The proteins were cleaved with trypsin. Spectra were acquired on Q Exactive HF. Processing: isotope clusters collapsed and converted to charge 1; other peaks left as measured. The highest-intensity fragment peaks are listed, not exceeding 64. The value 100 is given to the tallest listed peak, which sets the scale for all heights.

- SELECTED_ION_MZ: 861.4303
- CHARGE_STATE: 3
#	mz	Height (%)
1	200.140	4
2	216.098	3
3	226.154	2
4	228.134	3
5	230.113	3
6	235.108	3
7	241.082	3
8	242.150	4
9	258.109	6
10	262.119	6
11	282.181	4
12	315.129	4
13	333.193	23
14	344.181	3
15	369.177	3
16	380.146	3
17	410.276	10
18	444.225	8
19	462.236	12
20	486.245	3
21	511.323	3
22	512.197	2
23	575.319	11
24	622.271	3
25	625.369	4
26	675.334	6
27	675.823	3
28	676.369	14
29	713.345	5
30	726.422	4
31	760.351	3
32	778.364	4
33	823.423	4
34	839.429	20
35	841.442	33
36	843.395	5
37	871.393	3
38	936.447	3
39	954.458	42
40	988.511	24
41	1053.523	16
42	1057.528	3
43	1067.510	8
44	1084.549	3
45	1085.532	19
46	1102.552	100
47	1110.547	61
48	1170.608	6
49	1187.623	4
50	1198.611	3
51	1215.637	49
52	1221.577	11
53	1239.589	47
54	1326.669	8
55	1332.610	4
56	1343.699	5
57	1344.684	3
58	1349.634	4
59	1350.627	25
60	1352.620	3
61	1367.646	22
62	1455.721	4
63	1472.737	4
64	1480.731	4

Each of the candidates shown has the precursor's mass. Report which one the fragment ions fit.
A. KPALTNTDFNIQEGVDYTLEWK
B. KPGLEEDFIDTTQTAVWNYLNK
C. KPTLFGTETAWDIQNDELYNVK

Pick A, KPALTNTDFNIQEGVDYTLEWK.

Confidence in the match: almost certain, 99%
Peak assignments: 333.193 is y2+ +WK, 462.236 is y3+ +E, 575.319 is y4+ +L, 676.369 is y5+ +T, 839.429 is y6+ +Y, 954.458 is y7+ +D, 1053.523 is y8+ +V, 1110.547 is y9+ +G, 1239.589 is y10+ +E, 1367.646 is y11+ +Q, 1480.731 is y12+ +I, 226.154 is b2+ +KP, 410.276 is b4+ +AL, 511.323 is b5+ +T, 625.369 is b6+ +N, 726.422 is b7+ +T, 841.442 is b8+ +D, 988.511 is b9+ +F, 1102.552 is b10+ +N, 1215.637 is b11+ +I, 1343.699 is b12+ +Q, 1472.737 is b13+ +E, 444.225 is y3-H2O+, 936.447 is y7-H2O+, 1221.577 is y10-H2O+, 1349.634 is y11-H2O+, 1350.627 is y11-NH3+, 823.423 is b8-H2O+, 486.245 is b9-NH3++, 1084.549 is b10-H2O+, 1085.532 is b10-NH3+, 1198.611 is b11-NH3+, 1326.669 is b12-NH3+, 1455.721 is b13-NH3+, 200.140 is NI-CO internal, 216.098 is TN internal, 228.134 is NI internal, 230.113 is QE-CO internal, 242.150 is IQ internal, 258.109 is QE internal, 262.119 is FN internal, 282.181 is PAL internal, 315.129 is QEG internal, 344.181 is TLE internal, 380.146 is DYT internal